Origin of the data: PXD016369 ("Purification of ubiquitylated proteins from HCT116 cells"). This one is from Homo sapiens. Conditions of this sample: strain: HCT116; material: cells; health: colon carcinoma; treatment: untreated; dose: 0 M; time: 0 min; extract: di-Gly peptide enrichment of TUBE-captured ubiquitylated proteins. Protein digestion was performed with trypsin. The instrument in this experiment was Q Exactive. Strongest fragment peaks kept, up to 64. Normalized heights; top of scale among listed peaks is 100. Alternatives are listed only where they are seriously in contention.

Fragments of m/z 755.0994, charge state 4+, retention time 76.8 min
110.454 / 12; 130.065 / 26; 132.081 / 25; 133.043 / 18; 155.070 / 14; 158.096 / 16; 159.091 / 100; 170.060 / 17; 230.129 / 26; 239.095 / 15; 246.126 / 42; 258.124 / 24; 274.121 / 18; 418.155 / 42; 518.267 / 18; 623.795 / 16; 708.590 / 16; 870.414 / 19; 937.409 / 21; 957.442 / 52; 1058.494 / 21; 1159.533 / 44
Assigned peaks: y4 (518.27), y8 (870.41), y9 (957.44), y10 (1058.49), y11 (1159.53), y12++ (623.80), y17++ (937.41), b2 (258.12), b3 (418.16), a2 (230.13), internal C(+57.02)L-CO (246.13), internal C(+57.02)L (274.12), imm. C(cam) (133.04), imm. W (159.09)
Peptide call: WAC(+57.02)LVAGGSK(+114.04)YSEFTSTTSGTGHNQTR
Confidence in the match: 90%
Modifications: carbamidomethylation on C3 and a diglycine remnant of ubiquitin on K10
Calculated mass: 3016.3733 Da
Error: -1.6 ppm
Explained intensity: 77%
Bonds covered: 9 of 26
Source protein: Adhesion G protein-coupled receptor E5 (ADGRE5, P48960)
Order not shown by the fragments: W1-A2, L4-K10, Y11-T15, G20-H23, N24-R27